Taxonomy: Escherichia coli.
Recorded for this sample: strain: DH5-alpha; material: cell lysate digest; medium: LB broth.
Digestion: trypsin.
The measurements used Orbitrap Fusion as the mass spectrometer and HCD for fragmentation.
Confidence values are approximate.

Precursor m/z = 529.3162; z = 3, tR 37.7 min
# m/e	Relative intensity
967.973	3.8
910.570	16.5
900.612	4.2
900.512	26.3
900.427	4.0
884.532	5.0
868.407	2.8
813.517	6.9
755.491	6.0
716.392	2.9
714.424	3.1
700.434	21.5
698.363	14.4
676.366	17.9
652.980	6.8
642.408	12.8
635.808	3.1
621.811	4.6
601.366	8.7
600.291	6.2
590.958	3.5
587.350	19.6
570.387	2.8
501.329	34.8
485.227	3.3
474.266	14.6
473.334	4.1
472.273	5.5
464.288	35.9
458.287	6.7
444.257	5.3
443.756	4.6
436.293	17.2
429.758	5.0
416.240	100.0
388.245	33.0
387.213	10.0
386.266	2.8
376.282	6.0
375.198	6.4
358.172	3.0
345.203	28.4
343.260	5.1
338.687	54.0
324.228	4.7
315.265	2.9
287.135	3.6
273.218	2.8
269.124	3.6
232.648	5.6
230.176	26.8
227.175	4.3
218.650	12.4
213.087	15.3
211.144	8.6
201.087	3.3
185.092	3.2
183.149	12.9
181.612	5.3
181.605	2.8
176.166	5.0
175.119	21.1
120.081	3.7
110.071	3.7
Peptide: [+229.1629]-PHPDPLLLVAER
Confidence: 0.99
Modifications: a TMT 6/10/11-plex tag on the N-terminus
Chemical formula: C70[13C]4H121N18[15N]O19
Calculated monoisotopic mass: 1584.9191 Da
Precursor error: +4.9 ppm
Matched intensity: 29%
Bonds covered: 8 of 11
Protein: Phosphoglycolate phosphatase (gph, P58422)
Protein positions: 168-179
Taxon: Escherichia coli
Neutral mass: 1584.927 Da
Stretches of unproven order: P1-H2, P3-D4, A10-E11
Marked peaks: imm. H 110.071 | y1 175.119 | b2^2 232.648 | y2-17 287.135 | PLL internal 324.228 | b4^2 338.687 | y3-17 358.172 | y3 375.198 | b5^2 387.213 | b6^2 443.756 | y4 474.266 | y5 587.350 | b4 676.366 | y6 700.434 | y7 813.517 | y8 910.570